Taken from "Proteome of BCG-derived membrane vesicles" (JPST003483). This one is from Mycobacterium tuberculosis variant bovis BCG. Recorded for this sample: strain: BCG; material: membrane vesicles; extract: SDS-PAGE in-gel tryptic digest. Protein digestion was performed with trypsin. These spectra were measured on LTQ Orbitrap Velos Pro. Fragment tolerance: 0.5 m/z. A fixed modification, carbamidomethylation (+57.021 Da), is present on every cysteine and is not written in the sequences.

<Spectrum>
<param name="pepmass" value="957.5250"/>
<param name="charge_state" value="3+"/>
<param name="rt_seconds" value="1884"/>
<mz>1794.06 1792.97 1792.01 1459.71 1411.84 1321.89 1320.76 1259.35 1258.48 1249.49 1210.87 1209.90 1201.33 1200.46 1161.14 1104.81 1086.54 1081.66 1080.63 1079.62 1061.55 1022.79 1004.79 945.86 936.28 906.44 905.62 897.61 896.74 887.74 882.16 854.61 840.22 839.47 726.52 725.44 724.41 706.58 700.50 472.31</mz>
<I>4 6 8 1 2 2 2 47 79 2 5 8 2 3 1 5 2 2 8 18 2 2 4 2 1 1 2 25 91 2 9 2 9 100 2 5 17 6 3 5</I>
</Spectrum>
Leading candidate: GVAKPPITVTDPPADVVIERDVEVPTR
Estimated confidence: strong
Calculated monoisotopic mass: 2869.5549 Da; Intensity explained: 76%; Backbone bonds with an ion: 10 of 26; Protein's organism: Mycobacterium tuberculosis; Precursor neutral mass: 2869.553 Da; Residues the ladder does not order: G1-V2, P6-I7, T8-V9, T10-D11, P12-D15, V16-D21, V22-E23, V24-R27
Peak annotations: y4 = 472.31 | y6 = 700.50 | y12 = 1411.84 | y12++ = 706.58 | y16 = 1792.01 | y16++ = 896.74 | y18++ = 1004.79 | y20++ = 1104.81 | y22++ = 1209.90 | y23++ = 1258.48 | y23+++ = 839.47 | y24+++ = 882.16 | y25+++ = 905.62 | b11 = 1079.62 | b15 = 1459.71 | b21++ = 1086.54 | b21+++ = 724.41 | b23++ = 1200.46 | y16-H2O++ = 887.74 | b11 isotope = 1080.63 | y16 isotope = 1792.97